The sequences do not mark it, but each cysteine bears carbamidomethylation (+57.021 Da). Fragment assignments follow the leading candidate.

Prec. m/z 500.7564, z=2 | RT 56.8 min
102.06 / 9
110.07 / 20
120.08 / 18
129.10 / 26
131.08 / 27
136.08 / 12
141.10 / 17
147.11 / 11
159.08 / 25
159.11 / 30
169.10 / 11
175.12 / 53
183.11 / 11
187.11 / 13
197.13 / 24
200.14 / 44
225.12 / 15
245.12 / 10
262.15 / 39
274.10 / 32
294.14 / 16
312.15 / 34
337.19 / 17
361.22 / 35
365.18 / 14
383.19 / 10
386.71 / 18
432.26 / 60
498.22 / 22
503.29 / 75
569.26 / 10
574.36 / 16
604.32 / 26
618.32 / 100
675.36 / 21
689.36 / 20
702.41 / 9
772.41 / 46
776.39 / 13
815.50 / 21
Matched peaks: 131.08 int(SA-CO), 159.08 int(SA), 159.11 int(VS-CO), 169.10 int(VS-H2O), 175.12 y1, 187.11 int(VS), 197.13 a2, 225.12 b2, 245.12 y2-NH3, 262.15 y2, 274.10 int(SAD), 294.14 b3-H2O, 312.15 b3, 361.22 y3, 365.18 b4-H2O, 383.19 b4, 432.26 y4, 498.22 b5, 503.29 y5, 569.26 b6, 618.32 y6, 689.36 y7, 776.39 y8
Sequence: [-17.0265]-QLSADAAVSR [0.99]
Modified residues: cyclisation to pyroglutamate on the N-terminus | Theoretical neutral mass: 999.4985 Da | Precursor mass error: -0.3 ppm | Intensity explained: 67% | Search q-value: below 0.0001 | Precursor neutral mass: 999.498 Da | Order not shown by the fragments: Q1-L2

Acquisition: The study's record names Mus musculus and Rattus norvegicus. The sample: material: brain membrane fraction; treatment: none (input membranes); method: Q Exactive HF-X, HCD top25. Proteins were subjected to digestion with trypsin. The method of fragmentation was HCD.